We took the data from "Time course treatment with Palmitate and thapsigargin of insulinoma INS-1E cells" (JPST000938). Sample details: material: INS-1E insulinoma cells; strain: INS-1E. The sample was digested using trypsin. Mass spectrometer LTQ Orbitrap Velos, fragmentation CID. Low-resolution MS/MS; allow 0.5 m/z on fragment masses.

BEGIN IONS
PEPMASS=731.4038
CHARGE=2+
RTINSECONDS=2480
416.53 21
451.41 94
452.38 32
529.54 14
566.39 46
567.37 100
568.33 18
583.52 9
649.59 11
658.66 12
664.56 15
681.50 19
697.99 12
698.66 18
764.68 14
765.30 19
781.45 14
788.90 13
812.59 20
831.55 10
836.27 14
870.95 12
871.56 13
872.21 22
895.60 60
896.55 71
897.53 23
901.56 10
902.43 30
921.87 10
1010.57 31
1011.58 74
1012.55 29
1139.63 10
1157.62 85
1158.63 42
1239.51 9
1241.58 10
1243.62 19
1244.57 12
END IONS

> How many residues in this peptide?
Its length is 7 residues.

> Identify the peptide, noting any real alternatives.
[iTRAQ8plex]-FDTIDDK[iTRAQ8plex] 0.99

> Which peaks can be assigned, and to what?
- 451.41: y1
- 566.39: y2
- 567.37: b2
- 568.33: b2 isotope
- 681.50: y3
- 781.45: b4
- 895.60: y5
- 896.55: b5
- 897.53: b5 isotope
- 1010.57: y6
- 1011.58: b6
- 1012.55: b6 isotope

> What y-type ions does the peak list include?
y1, y2, y3, y5 and y6.

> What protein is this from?
Signal recognition particle receptor subunit alpha (Srpra, Q3KRC3, Rattus norvegicus), residues 588 to 594.